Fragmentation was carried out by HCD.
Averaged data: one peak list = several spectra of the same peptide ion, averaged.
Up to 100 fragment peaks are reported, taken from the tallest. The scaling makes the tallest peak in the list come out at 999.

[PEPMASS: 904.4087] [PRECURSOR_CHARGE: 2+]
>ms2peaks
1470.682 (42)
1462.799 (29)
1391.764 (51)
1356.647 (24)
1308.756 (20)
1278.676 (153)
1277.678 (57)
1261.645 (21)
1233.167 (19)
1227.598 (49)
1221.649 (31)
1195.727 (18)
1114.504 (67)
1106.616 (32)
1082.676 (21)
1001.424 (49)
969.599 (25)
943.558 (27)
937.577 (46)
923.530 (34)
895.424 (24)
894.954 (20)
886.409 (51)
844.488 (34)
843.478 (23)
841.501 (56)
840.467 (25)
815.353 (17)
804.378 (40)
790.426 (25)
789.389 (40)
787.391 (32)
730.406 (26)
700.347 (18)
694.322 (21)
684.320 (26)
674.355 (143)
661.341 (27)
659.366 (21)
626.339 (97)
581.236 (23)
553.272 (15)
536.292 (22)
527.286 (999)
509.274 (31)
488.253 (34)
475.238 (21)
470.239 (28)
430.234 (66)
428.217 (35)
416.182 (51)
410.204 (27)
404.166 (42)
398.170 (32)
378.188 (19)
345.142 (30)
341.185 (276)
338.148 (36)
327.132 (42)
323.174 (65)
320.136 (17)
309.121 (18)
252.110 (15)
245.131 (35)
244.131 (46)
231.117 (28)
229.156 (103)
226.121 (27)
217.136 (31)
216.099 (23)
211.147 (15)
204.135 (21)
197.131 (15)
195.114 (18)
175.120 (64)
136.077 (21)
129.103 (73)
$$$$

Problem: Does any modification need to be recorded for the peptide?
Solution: No modifications to list.

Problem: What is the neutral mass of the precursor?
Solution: 1806.803 Da, which is the difference m/z − 1.00728 multiplied by 2.

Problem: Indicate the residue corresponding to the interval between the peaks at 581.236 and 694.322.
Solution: The spacing of 113.086 matches leucine or isoleucine (L/I), whose residue mass is 113.084.

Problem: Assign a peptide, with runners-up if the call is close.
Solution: EAHNELLDAMMQSYR
Match probability: 0.99

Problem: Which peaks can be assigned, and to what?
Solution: {"136.077": "imm(Y)", "175.120": "y1", "320.136": "b3-H2O", "338.148": "b3", "553.272": "y4", "581.236": "b5", "684.320": "y5", "694.322": "b6", "789.389": "b7-H2O", "804.378": "y13++", "815.353": "y6", "886.409": "y7", "895.424": "parent-H2O++", "1001.424": "y8", "1114.504": "y9", "1227.598": "y10", "1356.647": "y11"}

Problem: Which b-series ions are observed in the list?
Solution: b3, b5 and b6.